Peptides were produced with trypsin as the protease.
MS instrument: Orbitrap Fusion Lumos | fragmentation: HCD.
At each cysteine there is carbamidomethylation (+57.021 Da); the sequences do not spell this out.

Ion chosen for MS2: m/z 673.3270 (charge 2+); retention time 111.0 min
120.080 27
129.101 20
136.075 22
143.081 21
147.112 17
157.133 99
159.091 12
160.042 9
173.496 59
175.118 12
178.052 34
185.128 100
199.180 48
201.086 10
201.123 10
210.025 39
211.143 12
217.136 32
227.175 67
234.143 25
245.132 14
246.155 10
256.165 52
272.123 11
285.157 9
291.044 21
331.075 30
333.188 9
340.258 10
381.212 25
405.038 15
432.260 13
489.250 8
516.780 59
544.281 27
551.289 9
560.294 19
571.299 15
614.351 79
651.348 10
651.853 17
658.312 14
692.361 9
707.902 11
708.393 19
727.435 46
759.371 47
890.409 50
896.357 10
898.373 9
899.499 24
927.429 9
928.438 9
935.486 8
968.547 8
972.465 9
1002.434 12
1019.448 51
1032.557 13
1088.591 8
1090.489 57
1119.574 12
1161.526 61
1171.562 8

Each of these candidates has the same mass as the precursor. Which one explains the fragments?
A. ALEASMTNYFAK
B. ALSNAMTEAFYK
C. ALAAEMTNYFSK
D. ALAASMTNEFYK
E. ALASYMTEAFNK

C.

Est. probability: 99%
Peak labels: y1 +K at 147.112, y2 +S at 234.143, y3 +F at 381.212, y4 +Y at 544.281, y5 +N at 658.312, y6 +T at 759.371, y7 +M at 890.409, y8 +E at 1019.448, y9 +A at 1090.489, y10 +A at 1161.526, b2 +AL at 185.128, b3 +A at 256.165, y1-H2O at 129.101, y8-NH3 at 1002.434, a2 at 157.133, int AA at 143.081, int AE at 201.086, int AAE at 272.123, F immonium at 120.080, Y immonium at 136.075